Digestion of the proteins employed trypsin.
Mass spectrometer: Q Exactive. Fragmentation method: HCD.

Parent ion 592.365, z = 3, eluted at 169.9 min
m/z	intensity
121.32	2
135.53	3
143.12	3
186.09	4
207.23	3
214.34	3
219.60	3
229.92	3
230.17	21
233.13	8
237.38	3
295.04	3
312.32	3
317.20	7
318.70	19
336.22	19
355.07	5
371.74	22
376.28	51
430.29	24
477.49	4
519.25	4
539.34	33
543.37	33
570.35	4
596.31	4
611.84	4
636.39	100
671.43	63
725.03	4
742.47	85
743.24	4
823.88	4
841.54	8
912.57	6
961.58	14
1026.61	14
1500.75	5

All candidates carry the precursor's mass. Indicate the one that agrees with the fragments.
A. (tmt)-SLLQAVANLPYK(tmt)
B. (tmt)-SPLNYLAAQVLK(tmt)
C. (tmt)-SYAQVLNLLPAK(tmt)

(tmt)-SLLQAVANLPYK(tmt), listed as A. Matches among the b and y ions: 12 for A, 2 for B and 2 for C.

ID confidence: high, 99%
Explained peaks:
mz,ion
376.28,y1
539.34,y2
636.39,y3
318.70,y3^2+
317.20,b1
430.29,b2
543.37,b3
671.43,b4
742.47,b5
841.54,b6
912.57,b7
1026.61,b8
186.09,internal AN
230.17,intact tag